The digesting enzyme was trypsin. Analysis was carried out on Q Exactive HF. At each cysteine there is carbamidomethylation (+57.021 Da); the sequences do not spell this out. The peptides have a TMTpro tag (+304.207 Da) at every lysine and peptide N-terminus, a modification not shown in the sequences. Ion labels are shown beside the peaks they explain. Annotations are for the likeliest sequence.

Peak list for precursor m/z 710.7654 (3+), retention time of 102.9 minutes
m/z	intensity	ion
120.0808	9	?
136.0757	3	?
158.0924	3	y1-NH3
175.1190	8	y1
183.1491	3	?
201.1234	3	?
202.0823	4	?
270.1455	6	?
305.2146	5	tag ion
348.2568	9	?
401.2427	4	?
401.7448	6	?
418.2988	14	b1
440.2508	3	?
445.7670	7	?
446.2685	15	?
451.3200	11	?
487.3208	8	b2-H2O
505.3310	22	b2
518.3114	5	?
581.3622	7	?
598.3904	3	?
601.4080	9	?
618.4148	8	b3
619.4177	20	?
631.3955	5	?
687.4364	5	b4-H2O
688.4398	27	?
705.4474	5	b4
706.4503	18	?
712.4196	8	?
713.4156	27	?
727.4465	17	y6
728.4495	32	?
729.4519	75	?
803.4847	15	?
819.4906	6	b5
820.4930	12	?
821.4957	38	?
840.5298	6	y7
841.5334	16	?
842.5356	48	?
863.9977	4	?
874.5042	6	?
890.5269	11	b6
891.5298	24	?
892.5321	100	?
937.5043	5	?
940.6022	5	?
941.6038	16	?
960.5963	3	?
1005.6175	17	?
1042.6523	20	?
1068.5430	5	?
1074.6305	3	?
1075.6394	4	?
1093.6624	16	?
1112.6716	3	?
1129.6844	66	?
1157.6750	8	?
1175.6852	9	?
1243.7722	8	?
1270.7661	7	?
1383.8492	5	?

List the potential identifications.
LSLSNAISTVLPLTQLR
How sure: confident, 99%

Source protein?
Cytoplasmic dynein 1 heavy chain 1 (Dync1h1, P38650), residues 4573 to 4589.

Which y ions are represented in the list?
y1, y6 and y7.

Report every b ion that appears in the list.
b1, b2, b3, b4, b5 and b6.